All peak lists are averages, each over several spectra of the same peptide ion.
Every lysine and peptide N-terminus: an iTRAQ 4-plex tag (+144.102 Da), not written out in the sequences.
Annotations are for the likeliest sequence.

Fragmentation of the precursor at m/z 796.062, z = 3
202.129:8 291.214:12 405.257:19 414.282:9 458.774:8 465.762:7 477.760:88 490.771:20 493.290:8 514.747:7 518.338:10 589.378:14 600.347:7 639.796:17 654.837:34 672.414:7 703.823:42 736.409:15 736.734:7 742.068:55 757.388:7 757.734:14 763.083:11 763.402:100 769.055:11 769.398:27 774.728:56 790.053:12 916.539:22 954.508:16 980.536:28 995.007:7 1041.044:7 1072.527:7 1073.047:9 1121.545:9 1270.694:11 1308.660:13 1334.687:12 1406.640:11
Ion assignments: {"291.21": "y1", "405.26": "y2", "518.34": "y3", "589.38": "y4", "736.41": "y5", "980.54": "y7", "490.77": "y7++", "1334.69": "y10", "202.13": "b1", "414.28": "b3", "600.35": "b5", "639.80": "b10++", "1406.64": "b11", "703.82": "b11++", "672.41": "y5-CH4SO", "916.54": "y7-CH4SO", "458.77": "y7-CH4SO++", "1270.69": "y10-CH4SO", "954.51": "b8-H3PO4", "477.76": "b8-H3PO4++", "1308.66": "b11-H3PO4", "654.84": "b11-H3PO4++", "763.40": "prec-H3PO4+++", "774.73": "prec-CH4SO+++", "790.05": "prec-H2O+++"}
Shortlist:
1) GVLADRES[+79.9663]PEQPFM[+15.9949]ALNK | near certain
Mods: phosphorylation on S8 and oxidation on M14
Molecular formula: C95[13C]6H165N26[15N]2O34PS
Calculated monoisotopic mass: 2385.1643 Da
Protein match: Caspase recruitment domain-containing protein 9 (Card9, A2AIV8)
Species: Mus musculus

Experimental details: organism=Mus musculus. Method used for fragmentation: HCD.